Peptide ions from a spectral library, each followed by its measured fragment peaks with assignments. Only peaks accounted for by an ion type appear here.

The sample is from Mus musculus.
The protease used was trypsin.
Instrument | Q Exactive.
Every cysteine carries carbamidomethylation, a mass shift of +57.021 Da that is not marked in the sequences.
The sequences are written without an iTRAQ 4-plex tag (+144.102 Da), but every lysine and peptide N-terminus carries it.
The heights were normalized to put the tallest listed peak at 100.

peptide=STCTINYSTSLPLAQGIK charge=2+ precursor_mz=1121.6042
[136.075, 14.47%] <imm. Y>|[145.109, 29.21%] <cleaved tag>|[183.149, 15.23%] <int. LP-28>
[186.087, 8.20%] <int. QG>|[200.103, 11.51%] <int. AQ>|[204.146, 7.35%] <a1>
[211.144, 17.86%] <int. LP>|[232.140, 31.69%] <b1>|[278.113, 13.64%] <int. NY>
[282.181, 23.75%] <int. PLA>|[291.215, 98.13%] <y1>|[315.179, 11.52%] <b2-18>
[333.188, 17.24%] <b2>|[404.298, 23.85%] <y2>|[410.241, 16.30%] <int. PLAQ>
[461.320, 79.87%] <y3>|[465.226, 22.21%] <a3>|[493.217, 33.56%] <b3>
[566.272, 9.02%] <a4>|[571.366, 17.37%] <y4-18>|[572.352, 37.41%] <y4-17>
[576.256, 85.84%] <b4-18>|[589.379, 24.70%] <y4>|[594.262, 39.05%] <b4>
[660.416, 47.24%] <y5>|[679.355, 9.41%] <a5>|[689.343, 17.25%] <b5-18>
[707.352, 29.67%] <b5>|[821.393, 62.06%] <b6>|[870.551, 100.00%] <y7>
[984.460, 15.72%] <b7>|[1071.494, 13.09%] <b8>
Match confidence: 99%

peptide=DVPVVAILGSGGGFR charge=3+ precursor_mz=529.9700
[120.081, 30.10%] <imm. F>|[145.109, 15.64%] <cleaved tag>|[158.092, 11.33%] <y1-17>
[169.133, 10.74%] <int. VP-28>|[175.119, 49.39%] <y1>|[197.128, 10.42%] <int. VP>
[359.205, 27.47%] <b2>|[379.209, 8.58%] <y3>|[436.231, 7.06%] <y4>
[456.259, 10.04%] <b3>|[493.251, 13.83%] <y5>|[555.326, 50.54%] <b4>
[580.284, 18.58%] <y6>|[626.398, 6.73%] <a5>|[637.305, 100.00%] <y7>
[654.395, 53.96%] <b5>|[725.430, 64.21%] <b6>|[750.390, 39.89%] <y8>
[863.474, 6.78%] <y9>
Match confidence: 99%